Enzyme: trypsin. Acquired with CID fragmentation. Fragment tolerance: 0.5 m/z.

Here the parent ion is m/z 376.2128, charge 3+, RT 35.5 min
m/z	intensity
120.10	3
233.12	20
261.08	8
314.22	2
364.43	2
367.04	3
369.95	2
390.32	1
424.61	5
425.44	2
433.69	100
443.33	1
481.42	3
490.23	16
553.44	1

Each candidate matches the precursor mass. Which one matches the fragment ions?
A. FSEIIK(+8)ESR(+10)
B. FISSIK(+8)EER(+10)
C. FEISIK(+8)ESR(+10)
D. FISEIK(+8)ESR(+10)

It's B: FISSIK(+8)EER(+10). Number of matched b and y ions: 2 for A, 6 for B, 3 for C and 4 for D.

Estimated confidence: 99%
Marked peaks:
mz,ion
314.22,y2+
443.33,y3+
433.69,y7++
490.23,y8++
261.08,b2+
481.42,y8-H2O++
233.12,a2+